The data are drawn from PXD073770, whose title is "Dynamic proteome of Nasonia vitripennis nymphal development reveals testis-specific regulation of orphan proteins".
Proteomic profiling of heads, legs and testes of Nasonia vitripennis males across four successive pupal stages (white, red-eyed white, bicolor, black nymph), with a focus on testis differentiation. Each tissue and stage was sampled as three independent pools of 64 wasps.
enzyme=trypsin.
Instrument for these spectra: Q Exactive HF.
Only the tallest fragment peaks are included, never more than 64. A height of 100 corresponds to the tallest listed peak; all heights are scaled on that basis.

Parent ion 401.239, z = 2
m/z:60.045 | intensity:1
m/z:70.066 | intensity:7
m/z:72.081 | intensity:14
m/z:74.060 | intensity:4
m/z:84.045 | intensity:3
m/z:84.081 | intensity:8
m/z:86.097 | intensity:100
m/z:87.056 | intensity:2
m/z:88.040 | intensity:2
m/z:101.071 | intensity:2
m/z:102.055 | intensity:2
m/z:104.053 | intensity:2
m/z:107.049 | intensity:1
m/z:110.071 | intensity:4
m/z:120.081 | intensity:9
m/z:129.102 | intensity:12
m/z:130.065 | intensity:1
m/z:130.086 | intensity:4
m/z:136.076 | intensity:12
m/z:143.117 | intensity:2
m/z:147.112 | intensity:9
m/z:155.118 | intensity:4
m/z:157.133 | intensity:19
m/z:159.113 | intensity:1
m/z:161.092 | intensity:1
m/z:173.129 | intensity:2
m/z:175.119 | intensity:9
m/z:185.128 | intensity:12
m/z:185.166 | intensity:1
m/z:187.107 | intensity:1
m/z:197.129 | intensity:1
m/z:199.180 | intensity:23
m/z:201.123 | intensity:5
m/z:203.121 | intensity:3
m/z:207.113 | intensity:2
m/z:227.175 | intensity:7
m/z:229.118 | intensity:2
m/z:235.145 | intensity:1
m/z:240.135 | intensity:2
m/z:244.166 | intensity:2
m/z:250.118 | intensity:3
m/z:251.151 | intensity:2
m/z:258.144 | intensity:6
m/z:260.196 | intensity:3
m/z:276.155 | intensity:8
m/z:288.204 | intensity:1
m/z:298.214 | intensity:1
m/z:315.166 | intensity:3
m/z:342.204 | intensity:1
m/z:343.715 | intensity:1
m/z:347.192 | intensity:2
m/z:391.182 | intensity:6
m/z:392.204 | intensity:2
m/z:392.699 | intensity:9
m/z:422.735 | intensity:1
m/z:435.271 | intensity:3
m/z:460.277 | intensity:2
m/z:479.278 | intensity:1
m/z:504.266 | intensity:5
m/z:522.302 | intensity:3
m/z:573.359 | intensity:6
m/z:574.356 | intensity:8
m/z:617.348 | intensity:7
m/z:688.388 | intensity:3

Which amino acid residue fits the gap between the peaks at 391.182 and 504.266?
The spacing of 113.084 matches leucine or isoleucine (L/I), whose residue mass is 113.084.

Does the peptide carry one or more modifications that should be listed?
No, there is none to report.

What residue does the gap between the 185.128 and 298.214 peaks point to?
The gap comes to 113.086. The residue that fits is leucine or isoleucine (L/I), residue mass 113.084.

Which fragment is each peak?
ion	m/z
Imm-L/I	86.097
int. LL-CO	199.180
a2	157.133
y1-H2O	129.102
b2	185.128
y1	147.112
y2	276.155
Imm-K-NH3	84.081
y5	617.348
int. LL	227.175
y2-H2O	258.144
y3	391.182
int. LD-CO	201.123
y4	504.266
y1-NH3	130.086
y6	688.388
Imm-E-H2O	84.045
Imm-D	88.040
int. LD	229.118
Imm-E	102.055
int. LLD	342.204
b3	298.214

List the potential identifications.
* LALLDEK: 0.99

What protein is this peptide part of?
USP domain-containing protein (A0A7M7HDK5), residues 76 to 82 (other genes whose proteins hold it: 1).

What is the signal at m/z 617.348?
The peak at m/z 617.348 is y5: the last 5 residues (LLDEK), charge 1+.

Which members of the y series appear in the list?
y1, y2, y3, y4, y5 and y6.

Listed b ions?
b2 and b3.